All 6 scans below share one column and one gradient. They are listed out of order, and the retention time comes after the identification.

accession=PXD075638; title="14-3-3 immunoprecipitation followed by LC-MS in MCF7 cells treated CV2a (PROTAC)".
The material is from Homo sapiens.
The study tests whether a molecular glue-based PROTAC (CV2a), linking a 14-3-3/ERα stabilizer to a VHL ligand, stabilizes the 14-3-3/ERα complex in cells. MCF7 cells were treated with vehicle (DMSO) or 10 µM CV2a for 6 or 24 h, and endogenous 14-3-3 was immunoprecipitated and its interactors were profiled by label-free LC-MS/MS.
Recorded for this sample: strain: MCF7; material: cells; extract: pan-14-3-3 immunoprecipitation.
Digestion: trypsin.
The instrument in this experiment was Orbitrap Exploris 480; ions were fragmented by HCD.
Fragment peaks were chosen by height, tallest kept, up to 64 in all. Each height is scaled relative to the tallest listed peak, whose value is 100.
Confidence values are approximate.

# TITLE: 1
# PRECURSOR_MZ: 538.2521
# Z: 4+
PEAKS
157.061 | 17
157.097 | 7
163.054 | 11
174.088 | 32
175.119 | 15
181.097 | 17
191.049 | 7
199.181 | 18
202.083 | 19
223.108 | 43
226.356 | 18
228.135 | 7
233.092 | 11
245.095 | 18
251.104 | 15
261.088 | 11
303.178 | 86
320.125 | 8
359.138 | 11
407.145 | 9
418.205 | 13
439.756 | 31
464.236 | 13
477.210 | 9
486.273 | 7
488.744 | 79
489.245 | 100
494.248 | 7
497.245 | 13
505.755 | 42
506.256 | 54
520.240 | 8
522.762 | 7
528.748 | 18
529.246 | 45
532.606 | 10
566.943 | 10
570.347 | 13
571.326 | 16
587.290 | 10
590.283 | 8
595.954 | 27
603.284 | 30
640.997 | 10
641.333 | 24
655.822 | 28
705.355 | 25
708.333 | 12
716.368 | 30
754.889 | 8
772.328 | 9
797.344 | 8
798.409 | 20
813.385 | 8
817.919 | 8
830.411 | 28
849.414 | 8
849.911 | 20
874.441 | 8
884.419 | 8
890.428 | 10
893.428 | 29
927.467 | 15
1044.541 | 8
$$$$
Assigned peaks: y(4) 486.27, y(9) 1044.54, y(10) 2+ 587.29, y(11) 2+ 655.82, y(12) 2+ 705.36, y(13) 2+ 754.89, y(14) 2+ 798.41, y(14) 3+ 532.61, y(15) 2+ 849.91, y(15) 3+ 566.94, y(16) 2+ 893.43, y(16) 3+ 595.95, b(2) 202.08, y(16)-H2O 2+ 884.42, a(2) 174.09
Best candidate: NSYSCSVVHEGLHNHHTTK 99%
RT (min): 15.1

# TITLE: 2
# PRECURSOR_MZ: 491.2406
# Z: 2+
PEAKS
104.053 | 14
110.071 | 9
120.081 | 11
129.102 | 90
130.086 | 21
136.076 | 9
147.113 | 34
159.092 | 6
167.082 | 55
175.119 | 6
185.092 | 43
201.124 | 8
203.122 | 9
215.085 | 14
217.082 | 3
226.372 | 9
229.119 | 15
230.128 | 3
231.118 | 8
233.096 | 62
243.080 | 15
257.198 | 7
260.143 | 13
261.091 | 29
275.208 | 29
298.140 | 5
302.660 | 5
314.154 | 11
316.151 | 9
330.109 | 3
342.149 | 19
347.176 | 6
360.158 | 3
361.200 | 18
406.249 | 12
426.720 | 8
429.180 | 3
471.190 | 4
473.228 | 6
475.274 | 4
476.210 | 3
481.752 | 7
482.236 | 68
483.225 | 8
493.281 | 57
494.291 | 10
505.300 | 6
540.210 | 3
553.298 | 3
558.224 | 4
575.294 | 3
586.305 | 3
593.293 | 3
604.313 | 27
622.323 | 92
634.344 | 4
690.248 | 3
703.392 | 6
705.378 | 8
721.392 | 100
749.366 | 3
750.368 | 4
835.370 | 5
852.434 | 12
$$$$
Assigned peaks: y(1) 147.11, y(2) 275.21, y(3) 406.25, y(4) 493.28, y(5) 622.32, y(6) 721.39, y(6) 2+ 361.20, y(7) 852.43, y(7) 2+ 426.72, b(2) 261.09, b(3) 360.16, b(7) 835.37, y(1)-H2O 129.10, y(1)-NH3 130.09, y(2)-H2O 257.20, y(4)-H2O 475.27, y(5)-H2O 604.31, y(5)-H2O 2+ 302.66, b(2)-H2O 243.08, b(3)-H2O 342.15, b(4)-H2O 471.19, b(5)-H2O 558.22, a(2) 233.10, prec-H2O 2+ 482.24, VE-CO internal 201.12, MV-CO internal 203.12, ES internal 217.08, VE internal 229.12, MV internal 231.12, MK internal 260.14, VES-H2O internal 298.14, VES internal 316.15, SMK internal 347.18, imm M 104.05
Best candidate: EMVESMKK 99%
RT (min): 21.0

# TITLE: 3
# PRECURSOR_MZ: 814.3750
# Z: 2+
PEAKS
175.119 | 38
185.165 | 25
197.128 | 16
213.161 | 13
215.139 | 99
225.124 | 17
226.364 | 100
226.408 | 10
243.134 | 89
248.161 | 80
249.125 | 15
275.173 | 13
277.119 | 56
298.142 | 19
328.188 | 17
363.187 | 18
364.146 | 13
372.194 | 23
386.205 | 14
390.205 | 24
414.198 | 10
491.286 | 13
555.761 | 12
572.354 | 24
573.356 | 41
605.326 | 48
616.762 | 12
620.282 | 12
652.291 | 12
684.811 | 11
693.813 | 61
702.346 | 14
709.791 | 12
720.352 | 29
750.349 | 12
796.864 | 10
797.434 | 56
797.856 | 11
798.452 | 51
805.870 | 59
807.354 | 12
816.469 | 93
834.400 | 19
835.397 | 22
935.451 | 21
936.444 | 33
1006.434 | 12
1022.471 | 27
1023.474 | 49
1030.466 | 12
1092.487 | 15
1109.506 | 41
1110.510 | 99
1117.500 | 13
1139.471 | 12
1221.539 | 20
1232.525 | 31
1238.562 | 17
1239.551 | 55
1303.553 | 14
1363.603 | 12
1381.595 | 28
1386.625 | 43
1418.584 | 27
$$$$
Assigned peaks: y(2) 248.16, y(3) 363.19, y(4) 491.29, y(5) 605.33, y(6) 720.35, y(7) 834.40, y(8) 935.45, y(9) 1022.47, y(10) 1109.51, y(11) 1238.56, b(2) 243.13, b(3) 390.21, y(6)-H2O 702.35, y(10)-NH3 1092.49, y(11)-NH3 1221.54, y(12)-NH3 2+ 684.81, b(2)-H2O 225.12, b(3)-H2O 372.19, a(2) 215.14, prec-NH3 2+ 805.87
Best candidate: ELFESSTNN(deam)NKDTK 95%
RT (min): 20.1

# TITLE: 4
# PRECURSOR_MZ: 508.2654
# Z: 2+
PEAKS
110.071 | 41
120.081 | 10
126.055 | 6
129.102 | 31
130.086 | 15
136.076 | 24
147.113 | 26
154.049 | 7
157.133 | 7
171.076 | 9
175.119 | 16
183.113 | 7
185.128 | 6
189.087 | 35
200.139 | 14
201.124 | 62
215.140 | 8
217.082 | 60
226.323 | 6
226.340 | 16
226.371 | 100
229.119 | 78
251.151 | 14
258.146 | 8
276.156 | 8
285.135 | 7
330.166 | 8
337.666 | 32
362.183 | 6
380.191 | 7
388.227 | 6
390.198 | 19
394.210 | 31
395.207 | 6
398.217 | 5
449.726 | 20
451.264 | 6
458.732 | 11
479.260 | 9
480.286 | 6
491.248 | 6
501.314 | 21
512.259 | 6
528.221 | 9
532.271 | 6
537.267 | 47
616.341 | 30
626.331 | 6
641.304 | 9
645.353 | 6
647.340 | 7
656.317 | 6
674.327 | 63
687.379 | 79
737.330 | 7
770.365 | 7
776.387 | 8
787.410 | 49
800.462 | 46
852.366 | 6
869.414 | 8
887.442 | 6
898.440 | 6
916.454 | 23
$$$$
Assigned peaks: y(1) 147.11, y(2) 276.16, y(3) 390.20, y(4) 537.27, y(5) 674.33, y(5) 2+ 337.67, y(6) 787.41, y(6) 2+ 394.21, y(7) 916.45, y(7) 2+ 458.73, b(2) 229.12, b(4) 479.26, b(5) 626.33, b(7) 869.41, y(1)-H2O 129.10, y(1)-NH3 130.09, y(2)-H2O 258.15, y(5)-H2O 656.32, y(7)-H2O 898.44, y(7)-H2O 2+ 449.73, a(2) 201.12, a(4) 451.26, IH internal 251.15, HF internal 285.14, EIH-H2O internal 362.18, EIH internal 380.19, IHF internal 398.22, IHFN internal 512.26, HFNE internal 528.22, imm H 110.07, imm F 120.08
Best candidate: VEIHFNEK 99%
RT (min): 35.3

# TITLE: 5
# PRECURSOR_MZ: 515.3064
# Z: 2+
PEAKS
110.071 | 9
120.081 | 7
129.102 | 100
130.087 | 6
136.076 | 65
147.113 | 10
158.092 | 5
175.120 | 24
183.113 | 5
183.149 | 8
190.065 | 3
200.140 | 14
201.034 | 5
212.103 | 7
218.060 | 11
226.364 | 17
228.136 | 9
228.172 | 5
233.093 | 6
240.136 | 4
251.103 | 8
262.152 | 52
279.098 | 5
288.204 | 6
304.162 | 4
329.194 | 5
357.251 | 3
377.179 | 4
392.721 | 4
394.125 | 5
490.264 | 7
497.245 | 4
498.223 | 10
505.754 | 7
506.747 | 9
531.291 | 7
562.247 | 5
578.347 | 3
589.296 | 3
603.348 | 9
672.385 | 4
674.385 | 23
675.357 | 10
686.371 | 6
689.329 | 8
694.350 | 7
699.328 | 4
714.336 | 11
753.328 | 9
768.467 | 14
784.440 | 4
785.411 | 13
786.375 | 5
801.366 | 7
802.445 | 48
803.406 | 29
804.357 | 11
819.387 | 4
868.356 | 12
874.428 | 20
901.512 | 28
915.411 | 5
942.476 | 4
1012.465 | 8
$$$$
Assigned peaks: y(1) 175.12, y(2) 262.15, y(3) 377.18, y(4) 490.26, y(5) 603.35, y(6) 674.39, y(7) 802.45, y(8) 901.51, b(2) 228.17, b(7) 768.47, y(1)-NH3 158.09, y(7)-H2O 784.44, y(7)-NH3 785.41, y(7)-H2O 2+ 392.72
Best candidate: KVQALLN(deam)SR 99%
RT (min): 18.2

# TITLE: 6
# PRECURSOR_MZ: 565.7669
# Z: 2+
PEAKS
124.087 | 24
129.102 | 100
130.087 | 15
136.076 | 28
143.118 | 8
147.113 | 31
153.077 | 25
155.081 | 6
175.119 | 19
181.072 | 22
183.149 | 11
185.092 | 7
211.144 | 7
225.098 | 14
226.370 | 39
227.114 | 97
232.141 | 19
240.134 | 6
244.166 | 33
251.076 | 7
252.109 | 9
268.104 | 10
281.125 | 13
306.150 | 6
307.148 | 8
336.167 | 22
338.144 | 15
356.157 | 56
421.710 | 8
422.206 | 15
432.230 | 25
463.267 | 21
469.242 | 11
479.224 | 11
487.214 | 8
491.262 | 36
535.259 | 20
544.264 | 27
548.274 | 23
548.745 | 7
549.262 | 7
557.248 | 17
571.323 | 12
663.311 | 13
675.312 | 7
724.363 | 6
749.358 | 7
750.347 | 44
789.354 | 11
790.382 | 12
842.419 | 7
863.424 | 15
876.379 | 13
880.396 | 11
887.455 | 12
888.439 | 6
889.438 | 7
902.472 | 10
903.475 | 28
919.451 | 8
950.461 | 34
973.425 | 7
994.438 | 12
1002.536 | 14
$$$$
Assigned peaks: y(1) 147.11, y(4) 432.23, y(7) 663.31, y(8) 750.35, y(9) 863.42, y(10) 950.46, b(1) 181.07, b(2) 268.10, y(1)-H2O 129.10, y(1)-NH3 130.09, a(1) 153.08, prec-NH3 2+ 557.25
Best candidate: (carb)-HSLSGSSPGMK 90%
RT (min): 16.3